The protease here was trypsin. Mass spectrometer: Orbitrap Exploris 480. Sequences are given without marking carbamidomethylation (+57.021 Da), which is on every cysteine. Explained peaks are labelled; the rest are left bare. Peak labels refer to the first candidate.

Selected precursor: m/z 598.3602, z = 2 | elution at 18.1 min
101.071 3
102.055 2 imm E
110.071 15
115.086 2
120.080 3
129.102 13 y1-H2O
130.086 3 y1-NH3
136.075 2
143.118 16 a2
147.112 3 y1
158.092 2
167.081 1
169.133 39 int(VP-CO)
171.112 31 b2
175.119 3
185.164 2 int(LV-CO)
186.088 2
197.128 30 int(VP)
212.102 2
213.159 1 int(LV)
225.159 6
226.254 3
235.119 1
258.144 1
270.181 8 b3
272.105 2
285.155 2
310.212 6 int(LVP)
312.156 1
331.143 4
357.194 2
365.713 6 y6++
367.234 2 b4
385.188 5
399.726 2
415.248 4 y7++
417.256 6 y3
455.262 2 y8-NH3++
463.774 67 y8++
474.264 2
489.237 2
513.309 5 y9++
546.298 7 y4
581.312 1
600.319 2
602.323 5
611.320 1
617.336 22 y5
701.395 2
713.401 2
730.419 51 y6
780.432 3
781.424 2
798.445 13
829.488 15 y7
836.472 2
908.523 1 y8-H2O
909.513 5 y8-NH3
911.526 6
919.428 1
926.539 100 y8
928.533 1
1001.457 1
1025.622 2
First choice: GLVPVLAENRK (99%)
Theoretical neutral mass: 1194.7085 Da | Precursor error: -2.2 ppm | Observed mass: 1194.706 Da | Termini: one end was not made by the enzyme | Residues the ladder does not order: G1-L2, N9-R10